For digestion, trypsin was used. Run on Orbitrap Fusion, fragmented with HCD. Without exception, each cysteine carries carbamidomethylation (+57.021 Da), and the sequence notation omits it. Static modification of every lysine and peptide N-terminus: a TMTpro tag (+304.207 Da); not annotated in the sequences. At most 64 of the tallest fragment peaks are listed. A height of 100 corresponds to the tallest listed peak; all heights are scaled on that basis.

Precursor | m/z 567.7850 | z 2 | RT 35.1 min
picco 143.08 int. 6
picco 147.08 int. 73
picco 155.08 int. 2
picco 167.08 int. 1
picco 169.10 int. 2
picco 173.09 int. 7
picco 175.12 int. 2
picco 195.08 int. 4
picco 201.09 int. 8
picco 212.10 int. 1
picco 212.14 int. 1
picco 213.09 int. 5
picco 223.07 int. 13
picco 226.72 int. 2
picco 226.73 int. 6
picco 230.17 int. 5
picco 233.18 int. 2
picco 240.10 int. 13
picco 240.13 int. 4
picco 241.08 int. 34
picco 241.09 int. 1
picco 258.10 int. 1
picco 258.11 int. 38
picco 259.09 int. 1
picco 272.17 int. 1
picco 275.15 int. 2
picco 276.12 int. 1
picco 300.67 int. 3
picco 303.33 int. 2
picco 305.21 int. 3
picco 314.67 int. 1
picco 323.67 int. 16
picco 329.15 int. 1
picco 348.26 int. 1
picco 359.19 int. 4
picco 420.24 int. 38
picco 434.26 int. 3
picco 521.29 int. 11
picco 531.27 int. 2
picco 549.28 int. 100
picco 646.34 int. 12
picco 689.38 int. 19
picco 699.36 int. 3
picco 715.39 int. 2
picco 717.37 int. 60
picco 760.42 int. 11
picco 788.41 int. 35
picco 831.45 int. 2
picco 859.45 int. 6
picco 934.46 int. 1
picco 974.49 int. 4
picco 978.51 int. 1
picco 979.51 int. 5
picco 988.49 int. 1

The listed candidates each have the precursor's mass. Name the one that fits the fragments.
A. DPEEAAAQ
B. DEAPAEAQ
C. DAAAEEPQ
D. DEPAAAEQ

D, sequence DEPAAAEQ. The matched b and y ions number 4 for A, 6 for B, 3 for C and 9 for D.

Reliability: 0.99
Assignments:
143.08 → int. AA
147.08 → y1
169.10 → int. PA
173.09 → int. AE-CO
201.09 → int. AE
240.13 → int. PAA
258.11 → y2-H2O
259.09 → y2-NH3
276.12 → y2
305.21 → cleaved tag
329.15 → y3-H2O
420.24 → b1
521.29 → a2
531.27 → b2-H2O
549.28 → b2
646.34 → b3
689.38 → a4
699.36 → b4-H2O
717.37 → b4
760.42 → a5
788.41 → b5
831.45 → a6
859.45 → b6
988.49 → b7